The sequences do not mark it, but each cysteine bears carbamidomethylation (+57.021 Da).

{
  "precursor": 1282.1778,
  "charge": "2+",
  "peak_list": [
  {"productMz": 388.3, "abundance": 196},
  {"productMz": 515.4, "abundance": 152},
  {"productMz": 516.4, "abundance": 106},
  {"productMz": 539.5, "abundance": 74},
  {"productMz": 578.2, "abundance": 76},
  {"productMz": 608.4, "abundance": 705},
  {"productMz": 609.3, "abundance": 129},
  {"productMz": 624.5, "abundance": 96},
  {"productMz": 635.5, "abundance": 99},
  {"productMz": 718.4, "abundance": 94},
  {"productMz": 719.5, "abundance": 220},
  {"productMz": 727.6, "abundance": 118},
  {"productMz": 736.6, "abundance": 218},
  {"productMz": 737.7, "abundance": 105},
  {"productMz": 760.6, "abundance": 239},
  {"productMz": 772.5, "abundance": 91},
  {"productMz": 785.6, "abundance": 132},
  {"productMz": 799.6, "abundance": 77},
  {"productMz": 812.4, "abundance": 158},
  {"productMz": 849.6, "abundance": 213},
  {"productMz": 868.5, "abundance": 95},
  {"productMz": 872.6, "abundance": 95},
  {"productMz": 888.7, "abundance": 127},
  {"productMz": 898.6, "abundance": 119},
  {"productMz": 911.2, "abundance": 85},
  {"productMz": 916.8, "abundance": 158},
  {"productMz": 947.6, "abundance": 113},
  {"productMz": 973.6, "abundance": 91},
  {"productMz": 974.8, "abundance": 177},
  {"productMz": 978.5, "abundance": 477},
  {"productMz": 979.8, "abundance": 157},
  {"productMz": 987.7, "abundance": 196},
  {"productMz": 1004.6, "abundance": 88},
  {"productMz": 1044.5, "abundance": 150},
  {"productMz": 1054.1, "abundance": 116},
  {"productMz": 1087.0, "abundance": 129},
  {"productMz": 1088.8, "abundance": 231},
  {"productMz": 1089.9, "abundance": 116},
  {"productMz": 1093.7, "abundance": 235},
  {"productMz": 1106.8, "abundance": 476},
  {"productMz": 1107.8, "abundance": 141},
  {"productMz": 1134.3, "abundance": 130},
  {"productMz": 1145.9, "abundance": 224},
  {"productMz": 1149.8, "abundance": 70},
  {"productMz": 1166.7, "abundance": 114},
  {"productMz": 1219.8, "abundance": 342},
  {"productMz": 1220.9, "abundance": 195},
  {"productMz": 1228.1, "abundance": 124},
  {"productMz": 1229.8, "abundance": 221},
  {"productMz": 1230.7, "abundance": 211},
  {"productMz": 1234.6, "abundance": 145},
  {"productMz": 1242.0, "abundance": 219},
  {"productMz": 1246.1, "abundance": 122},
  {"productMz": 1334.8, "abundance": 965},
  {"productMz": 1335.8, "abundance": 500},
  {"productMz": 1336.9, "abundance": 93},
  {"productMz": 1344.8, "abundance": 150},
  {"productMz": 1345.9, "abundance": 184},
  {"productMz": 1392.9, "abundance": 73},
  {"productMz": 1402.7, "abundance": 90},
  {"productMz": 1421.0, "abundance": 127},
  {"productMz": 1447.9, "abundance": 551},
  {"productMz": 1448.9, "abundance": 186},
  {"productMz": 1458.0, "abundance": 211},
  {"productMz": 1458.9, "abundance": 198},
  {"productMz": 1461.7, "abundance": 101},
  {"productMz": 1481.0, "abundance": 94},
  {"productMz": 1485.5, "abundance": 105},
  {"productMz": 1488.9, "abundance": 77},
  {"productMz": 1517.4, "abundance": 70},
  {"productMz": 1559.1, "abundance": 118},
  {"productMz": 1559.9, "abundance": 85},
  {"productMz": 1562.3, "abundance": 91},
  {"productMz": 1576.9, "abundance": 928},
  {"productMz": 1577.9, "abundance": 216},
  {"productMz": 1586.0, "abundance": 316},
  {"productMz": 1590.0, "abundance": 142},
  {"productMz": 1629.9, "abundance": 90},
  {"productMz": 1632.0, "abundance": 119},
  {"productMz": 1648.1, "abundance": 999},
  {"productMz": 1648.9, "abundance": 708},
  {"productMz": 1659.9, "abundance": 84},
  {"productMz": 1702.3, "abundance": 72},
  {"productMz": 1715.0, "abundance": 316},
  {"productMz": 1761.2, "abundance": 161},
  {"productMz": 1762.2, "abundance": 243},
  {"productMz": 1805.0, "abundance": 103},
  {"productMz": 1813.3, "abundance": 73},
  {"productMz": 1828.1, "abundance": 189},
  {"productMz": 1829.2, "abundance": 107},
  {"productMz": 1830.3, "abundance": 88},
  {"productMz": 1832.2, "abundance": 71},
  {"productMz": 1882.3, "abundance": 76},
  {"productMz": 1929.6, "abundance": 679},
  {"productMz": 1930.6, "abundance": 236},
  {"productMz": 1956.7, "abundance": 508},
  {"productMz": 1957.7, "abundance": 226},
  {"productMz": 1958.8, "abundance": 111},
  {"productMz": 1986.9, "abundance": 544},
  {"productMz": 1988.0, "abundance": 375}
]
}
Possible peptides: {"MFVVTGPALAEIDLQELQGYLQK": "near certain, 99%"}
Modifications: none | Mass error: +0.3 ppm | Bond coverage: 17 of 22 | From protein: Anaphase-promoting complex subunit 2 (ANAPC2, Q9UJX6) | Location: 779-801 | Organism: Homo sapiens
Assignments: 388.3 (y3 +LQK); 608.4 (y5 +GY); 736.6 (y6 +Q); 849.6 (y7 +L); 978.5 (y8 +E); 1106.8 (y9 +Q); 1219.8 (y10 +L); 1334.8 (y11 +D); 1447.9 (y12 +I); 1576.9 (y13 +E); 1648.1 (y14 +A); 1761.2 (y15 +L); 1832.2 (y16 +A); 1044.5 (y19++ +TGP); 1093.7 (y20++ +V); 578.2 (b5); 635.5 (b6 +G); 987.7 (b10); 1229.8 (b12 +EI); 1344.8 (b13 +D); 1458.0 (b14 +L); 1586.0 (b15 +Q); 1715.0 (b16 +E); 1828.1 (b17 +L); 718.4 (y6-H2O); 719.5 (y6-NH3); 1629.9 (y14-H2O); 785.6 (b8-H2O); 898.6 (b9-H2O); 888.7 (a9); 916.8 (b9 or y16++); 609.3 (y5 iso1); 737.7 (y6 iso1); 1107.8 (y9 iso1); 1220.9 (y10 iso1); 1230.7 (b12 iso1); 1335.8 (y11 iso1); 1448.9 (y12 iso1); 1458.9 (b14 iso1); 1577.9 (y13 iso1); 1648.9 (y14 iso1); 1829.2 (b17 iso1)

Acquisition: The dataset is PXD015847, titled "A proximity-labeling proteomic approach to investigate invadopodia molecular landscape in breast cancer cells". The origin of the sample is Homo sapiens. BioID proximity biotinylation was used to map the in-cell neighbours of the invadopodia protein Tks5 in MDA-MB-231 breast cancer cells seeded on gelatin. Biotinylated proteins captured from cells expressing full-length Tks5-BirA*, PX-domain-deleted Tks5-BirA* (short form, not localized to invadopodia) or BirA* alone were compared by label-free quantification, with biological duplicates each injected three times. Protein cleavage by trypsin. Recorded on LTQ Orbitrap Velos. The fragment scans are low resolution (about ±0.5 m/z).